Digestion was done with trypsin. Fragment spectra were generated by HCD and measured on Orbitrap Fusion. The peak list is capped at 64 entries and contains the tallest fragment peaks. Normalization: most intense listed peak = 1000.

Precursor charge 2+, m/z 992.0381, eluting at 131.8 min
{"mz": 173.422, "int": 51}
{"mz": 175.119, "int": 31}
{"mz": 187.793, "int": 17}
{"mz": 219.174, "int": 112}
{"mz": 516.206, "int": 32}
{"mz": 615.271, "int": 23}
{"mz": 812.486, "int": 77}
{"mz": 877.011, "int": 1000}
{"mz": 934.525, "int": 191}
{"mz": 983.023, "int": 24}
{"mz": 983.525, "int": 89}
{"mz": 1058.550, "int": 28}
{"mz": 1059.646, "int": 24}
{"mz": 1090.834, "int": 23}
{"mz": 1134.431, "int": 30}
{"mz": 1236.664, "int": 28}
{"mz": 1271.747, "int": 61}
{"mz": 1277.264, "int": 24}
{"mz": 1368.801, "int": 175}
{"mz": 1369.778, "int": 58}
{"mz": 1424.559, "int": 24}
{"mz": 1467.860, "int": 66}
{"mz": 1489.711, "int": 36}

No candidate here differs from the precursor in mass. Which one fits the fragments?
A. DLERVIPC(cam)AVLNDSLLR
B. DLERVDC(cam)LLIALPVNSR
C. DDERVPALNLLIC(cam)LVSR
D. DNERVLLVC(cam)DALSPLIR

Option C. b and y ions matched: 2 for A, 2 for B, 10 for C and 3 for D.

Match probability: 99%
Labelled peaks:
175.12 → y1
516.21 → b4
615.27 → b5
812.49 → y14(2+)
877.01 → y15(2+)
934.53 → y16(2+)
983.02 → p-18(2+)
983.53 → p-17(2+)
1236.66 → b11
1271.75 → y11
1368.80 → y12
1467.86 → y13